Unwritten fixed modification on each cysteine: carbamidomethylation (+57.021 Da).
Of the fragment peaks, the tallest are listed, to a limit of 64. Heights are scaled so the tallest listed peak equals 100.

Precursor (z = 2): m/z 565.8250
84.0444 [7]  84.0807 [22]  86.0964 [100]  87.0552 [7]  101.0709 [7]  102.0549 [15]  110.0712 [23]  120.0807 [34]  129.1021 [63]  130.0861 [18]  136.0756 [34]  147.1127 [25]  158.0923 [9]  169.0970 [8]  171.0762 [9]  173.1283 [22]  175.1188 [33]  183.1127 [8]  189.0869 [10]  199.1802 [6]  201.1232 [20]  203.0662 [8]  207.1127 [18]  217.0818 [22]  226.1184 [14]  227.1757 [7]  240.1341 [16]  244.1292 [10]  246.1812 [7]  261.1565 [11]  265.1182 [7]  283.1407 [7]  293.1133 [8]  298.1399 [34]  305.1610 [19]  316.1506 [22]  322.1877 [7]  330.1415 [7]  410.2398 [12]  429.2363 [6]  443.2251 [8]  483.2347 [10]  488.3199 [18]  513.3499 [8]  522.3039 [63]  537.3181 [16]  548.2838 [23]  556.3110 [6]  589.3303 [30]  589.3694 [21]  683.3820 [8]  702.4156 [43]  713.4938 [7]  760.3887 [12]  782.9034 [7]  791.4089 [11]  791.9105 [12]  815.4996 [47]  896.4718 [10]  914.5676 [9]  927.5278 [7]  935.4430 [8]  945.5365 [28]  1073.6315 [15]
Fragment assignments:
ion	m/z
y1 +K	147.11
y5	589.33
y6 +I	702.42
y7 +L	815.50
b2 +N[Deamidated]S	203.07
b3 +I	316.15
b4 +L	429.24
y1-H2O	129.10
y1-NH3	130.09
b3-H2O	298.14
internal-SNQ	330.14
internal-ISNQ	443.23
imm. Q-NH3	84.04
imm. K-NH3	84.08
imm. L/I	86.10
imm. N	87.06
imm. Q	101.07
Interpretation: N[Deamidated]SILISNQIK (0.99)
Modified residues: deamidation on N1 | Precursor mass error: +1.0 ppm | Share of listed intensity explained: 40% | Cleavages seen: 5 of 9 | Residues whose order the peaks leave open: N1-S2, S6-I9

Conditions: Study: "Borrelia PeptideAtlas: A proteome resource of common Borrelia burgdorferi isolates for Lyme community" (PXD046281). The sample was taken from Borreliella burgdorferi. Sample conditions: run type: fraction series; strain: B31-5A4; extract: total proteome, high pH reversed-phase fractionation; fraction: fraction 1.